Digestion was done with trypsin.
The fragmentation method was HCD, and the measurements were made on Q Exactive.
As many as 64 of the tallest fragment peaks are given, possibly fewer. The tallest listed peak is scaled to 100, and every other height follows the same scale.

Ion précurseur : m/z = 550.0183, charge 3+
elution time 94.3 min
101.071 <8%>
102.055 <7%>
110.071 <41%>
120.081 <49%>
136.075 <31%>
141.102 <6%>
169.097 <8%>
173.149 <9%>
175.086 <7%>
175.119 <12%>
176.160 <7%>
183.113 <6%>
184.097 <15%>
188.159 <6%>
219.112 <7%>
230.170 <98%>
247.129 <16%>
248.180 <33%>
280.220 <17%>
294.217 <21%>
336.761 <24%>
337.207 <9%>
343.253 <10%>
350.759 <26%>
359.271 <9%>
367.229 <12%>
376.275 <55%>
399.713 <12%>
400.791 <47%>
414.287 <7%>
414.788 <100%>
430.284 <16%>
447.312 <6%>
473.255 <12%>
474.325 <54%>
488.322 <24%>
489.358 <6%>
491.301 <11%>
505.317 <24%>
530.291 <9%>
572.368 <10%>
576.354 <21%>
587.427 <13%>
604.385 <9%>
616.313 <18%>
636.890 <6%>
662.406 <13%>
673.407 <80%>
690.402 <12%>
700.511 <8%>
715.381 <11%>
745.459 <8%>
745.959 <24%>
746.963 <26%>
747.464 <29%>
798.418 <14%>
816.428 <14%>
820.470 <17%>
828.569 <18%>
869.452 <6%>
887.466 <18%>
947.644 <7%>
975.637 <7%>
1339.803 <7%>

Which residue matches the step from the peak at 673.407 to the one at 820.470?
The observed gap, 147.063, agrees with the residue mass of phenylalanine (F), 147.068.

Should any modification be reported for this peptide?
Yes, the peptide has a TMT 6/10/11-plex tag on the N-terminus, a TMT 6/10/11-plex tag on K1 and a TMT 6/10/11-plex tag on K8.

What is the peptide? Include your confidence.
1. (+229.16)-K(+229.16)LQFPAEK(+229.16) 99%

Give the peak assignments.
101.071	Imm-Q
102.055	Imm-E
120.081	Imm-F
230.170	tag ion
294.217	b1++
337.207	y4++
350.759	b2++
376.275	y1
414.788	b3++
488.322	b4++
505.317	y2
572.368	b6++
576.354	y3
587.427	b1
636.890	b7++
673.407	y4
700.511	b2
820.470	y5
828.569	b3
947.644	a4
975.637	b4